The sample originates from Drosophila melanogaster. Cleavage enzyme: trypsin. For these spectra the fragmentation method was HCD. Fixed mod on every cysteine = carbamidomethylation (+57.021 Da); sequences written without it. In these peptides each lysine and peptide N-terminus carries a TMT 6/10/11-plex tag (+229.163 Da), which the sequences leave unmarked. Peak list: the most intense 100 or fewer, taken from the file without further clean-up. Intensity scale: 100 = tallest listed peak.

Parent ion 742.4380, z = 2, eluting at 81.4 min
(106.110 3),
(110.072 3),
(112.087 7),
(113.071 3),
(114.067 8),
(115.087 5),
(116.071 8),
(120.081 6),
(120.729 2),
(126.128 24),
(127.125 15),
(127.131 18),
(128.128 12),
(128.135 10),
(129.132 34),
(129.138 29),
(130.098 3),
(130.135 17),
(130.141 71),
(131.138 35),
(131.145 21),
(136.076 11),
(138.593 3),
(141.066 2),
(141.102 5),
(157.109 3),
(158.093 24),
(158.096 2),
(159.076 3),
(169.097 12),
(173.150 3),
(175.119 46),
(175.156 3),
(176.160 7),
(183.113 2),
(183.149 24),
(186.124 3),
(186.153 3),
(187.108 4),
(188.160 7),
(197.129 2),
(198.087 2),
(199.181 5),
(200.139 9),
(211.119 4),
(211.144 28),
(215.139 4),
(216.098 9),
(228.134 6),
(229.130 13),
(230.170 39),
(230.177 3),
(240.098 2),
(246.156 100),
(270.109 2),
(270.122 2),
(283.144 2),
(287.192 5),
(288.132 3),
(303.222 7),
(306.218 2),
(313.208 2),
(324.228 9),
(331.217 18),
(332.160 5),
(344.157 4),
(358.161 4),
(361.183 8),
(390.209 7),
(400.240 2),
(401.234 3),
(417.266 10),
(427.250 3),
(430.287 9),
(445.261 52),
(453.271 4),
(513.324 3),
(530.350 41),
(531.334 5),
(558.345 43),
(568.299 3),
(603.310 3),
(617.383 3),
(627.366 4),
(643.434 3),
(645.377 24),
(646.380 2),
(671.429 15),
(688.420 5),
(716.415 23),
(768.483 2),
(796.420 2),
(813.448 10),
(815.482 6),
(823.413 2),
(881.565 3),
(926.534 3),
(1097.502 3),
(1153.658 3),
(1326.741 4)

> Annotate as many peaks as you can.
112.087 Imm-R-NH3
126.128 tag reporter
127.125 tag reporter
127.131 tag reporter
128.128 tag reporter
128.135 tag reporter
129.132 tag reporter
129.138 tag reporter
130.135 tag reporter
130.141 tag reporter
131.138 tag reporter
131.145 tag reporter
157.109 y1-H2O
158.093 y1-NH3
175.119 y1
183.149 IP-CO internal
200.139 NI-CO internal
211.144 IP internal
228.134 NI internal
229.130 y2-NH3
230.170 intact tag
246.156 y2
303.222 a1
324.228 IIP internal
331.217 b1
344.157 y3-NH3
358.161 IED internal
361.183 y3
417.266 a2
427.250 b2-H2O
445.261 b2
453.271 PIIE internal
530.350 a3
558.345 b3
568.299 PIIED internal
603.310 y5
643.434 a4
671.429 b4
768.483 b5
796.420 y7-NH3
813.448 y7
881.565 b6
926.534 y8
1153.658 y10

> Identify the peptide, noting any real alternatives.
1) TNIIPIIEDAR (99%)

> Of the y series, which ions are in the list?
y1, y2, y3, y5, y7, y8 and y10.

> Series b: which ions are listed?
b1, b2, b3, b4, b5 and b6.

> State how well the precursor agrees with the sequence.
A theoretical m/z of 742.4377 puts the error at +0.4 ppm.